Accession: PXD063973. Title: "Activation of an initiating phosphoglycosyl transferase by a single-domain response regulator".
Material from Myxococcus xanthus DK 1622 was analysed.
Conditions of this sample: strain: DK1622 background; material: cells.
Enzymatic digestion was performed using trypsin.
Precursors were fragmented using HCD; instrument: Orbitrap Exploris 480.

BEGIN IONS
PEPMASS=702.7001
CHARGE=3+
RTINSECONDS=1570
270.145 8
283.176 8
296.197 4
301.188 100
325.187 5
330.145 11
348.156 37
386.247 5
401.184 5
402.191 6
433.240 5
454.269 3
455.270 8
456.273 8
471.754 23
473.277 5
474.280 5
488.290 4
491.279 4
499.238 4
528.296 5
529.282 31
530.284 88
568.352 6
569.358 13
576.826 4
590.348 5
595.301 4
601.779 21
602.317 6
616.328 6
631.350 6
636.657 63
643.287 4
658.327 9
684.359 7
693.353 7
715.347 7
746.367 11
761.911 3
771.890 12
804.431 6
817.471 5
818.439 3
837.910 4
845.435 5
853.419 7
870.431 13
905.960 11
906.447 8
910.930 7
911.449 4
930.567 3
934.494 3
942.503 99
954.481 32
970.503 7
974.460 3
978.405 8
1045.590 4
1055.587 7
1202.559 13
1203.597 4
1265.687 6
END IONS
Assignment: VVPAGC[Carbamidomethyl]SGLGYDLNLVKESK
Confidence in the match: 0.90
Competing matches: none found
PTMs: carbamidomethylation on C6; Mass error: -2.0 ppm; Cleavages seen: 10 of 19; Source protein: HesB/YadR/YfhF family protein (MXAN_2589, Q1D965); Taxon: Myxococcus xanthus; Precursor neutral mass: 2105.078 Da; Order not fixed by the main ion series: G5-C6, S7-L9, G10-Y11, N14-L15, K17-K20
Peak annotations: 296.197 [b3] | 473.277 [y4-H2O] | 491.279 [y4] | 590.348 [y5] | 636.657 [y18+++] | 761.911 [y14++] | 817.471 [y7] | 870.431 [y16++] | 905.960 [y17++] | 930.567 [y8] | 954.481 [y18++] | 1045.590 [y9] | 1265.687 [y11]